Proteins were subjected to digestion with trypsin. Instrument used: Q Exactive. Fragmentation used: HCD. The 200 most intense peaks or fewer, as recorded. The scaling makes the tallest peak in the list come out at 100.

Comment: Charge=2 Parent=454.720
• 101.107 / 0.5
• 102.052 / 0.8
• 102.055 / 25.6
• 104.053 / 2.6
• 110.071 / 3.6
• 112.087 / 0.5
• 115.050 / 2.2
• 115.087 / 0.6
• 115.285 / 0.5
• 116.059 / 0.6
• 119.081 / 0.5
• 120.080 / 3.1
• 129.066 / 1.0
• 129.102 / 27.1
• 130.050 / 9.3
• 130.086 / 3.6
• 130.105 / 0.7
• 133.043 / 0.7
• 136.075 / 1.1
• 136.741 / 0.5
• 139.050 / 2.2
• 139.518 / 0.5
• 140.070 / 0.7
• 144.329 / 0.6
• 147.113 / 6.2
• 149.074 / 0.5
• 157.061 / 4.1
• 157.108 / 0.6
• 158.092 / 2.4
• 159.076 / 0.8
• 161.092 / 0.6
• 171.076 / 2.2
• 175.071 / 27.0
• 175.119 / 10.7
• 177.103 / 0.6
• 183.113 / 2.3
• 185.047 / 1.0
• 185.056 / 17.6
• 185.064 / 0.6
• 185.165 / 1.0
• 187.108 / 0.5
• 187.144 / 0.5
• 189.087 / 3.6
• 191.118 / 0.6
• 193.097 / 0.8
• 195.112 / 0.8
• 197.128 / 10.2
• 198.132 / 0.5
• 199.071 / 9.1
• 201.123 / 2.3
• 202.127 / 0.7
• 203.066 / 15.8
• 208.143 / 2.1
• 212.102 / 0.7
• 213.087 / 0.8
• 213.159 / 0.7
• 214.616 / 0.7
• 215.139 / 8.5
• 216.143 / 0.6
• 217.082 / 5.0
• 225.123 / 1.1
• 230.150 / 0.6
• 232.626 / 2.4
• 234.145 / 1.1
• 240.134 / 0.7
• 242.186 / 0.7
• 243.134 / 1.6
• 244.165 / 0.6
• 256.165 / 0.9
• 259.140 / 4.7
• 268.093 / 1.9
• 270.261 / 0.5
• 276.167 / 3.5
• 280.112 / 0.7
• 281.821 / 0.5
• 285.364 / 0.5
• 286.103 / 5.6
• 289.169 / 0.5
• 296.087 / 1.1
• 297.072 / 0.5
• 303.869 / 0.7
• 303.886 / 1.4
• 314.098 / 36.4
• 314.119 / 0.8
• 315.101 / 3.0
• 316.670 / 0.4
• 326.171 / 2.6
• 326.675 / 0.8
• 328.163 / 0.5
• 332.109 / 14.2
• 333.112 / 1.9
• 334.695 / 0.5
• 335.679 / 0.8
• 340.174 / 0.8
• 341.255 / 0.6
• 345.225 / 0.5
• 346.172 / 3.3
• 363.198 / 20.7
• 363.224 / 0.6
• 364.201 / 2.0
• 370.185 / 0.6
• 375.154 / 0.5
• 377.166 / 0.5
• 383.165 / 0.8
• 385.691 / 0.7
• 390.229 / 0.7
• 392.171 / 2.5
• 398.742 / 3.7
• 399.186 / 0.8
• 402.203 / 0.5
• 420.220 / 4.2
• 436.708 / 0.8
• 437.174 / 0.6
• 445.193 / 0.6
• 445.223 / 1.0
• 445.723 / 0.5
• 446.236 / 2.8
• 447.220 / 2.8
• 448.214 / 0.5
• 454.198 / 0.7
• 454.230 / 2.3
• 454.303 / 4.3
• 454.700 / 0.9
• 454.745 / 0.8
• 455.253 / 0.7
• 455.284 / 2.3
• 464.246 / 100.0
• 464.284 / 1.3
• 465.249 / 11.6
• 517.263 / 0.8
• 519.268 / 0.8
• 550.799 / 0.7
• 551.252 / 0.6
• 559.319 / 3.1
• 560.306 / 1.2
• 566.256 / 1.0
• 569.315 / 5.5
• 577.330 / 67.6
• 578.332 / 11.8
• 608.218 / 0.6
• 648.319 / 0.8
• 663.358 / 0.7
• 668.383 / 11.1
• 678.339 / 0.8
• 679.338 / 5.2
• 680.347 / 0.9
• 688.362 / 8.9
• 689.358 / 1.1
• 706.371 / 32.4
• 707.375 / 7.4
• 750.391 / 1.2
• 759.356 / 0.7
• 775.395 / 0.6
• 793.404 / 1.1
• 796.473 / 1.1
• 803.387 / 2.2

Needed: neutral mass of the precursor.
From (m/z − 1.00728) × 2 we get 907.425 Da.

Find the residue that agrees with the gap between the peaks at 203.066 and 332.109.
They sit 129.043 apart, and that matches glutamate (E) (residue mass 129.043).

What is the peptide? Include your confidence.
DSEITSTR
Reliability: 99%
Could also be: nothing close

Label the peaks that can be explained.
imm E: 102.055
imm R-NH3: 112.087
y(1)-H2O: 157.108
y(1)-NH3: 158.092
internal TS-CO: 161.092
internal TS-H2O: 171.076
a(2): 175.071
y(1): 175.119
b(2)-H2O: 185.056
internal IT-CO: 187.144
internal TS: 189.087
internal IT-H2O: 197.128
internal IT-H2O 13C: 198.132
internal SE-H2O: 199.071
b(2): 203.066
internal IT: 215.139
internal IT 13C: 216.143
internal SE: 217.082
internal EI-H2O: 225.123
y(4)^2: 232.626
internal EI: 243.134
y(2)-NH3: 259.140
y(2): 276.167
y(5)^2: 289.169
b(3)-H2O: 314.098
b(3)-H2O 13C: 315.101
b(3): 332.109
b(3) 13C: 333.112
y(3)-NH3: 346.172
y(3): 363.198
y(3) 13C: 364.201
b(4): 445.193
y(4)-H2O: 446.236
y(4)-NH3: 447.220
y(4): 464.246
y(4) 13C: 465.249
y(5)-H2O: 559.319
y(5)-NH3: 560.306
y(5): 577.330
y(5) 13C: 578.332
y(6)-H2O: 688.362
y(6): 706.371
y(6) 13C: 707.375
y(7)-H2O: 775.395
y(7): 793.404
Likely co-fragmented peptide: IKVSHIGR (2+), giving b(2) 242.186, b(3) 341.255, y(3) 345.225, y(5) 569.315, y(6) 668.383, y(7) 796.473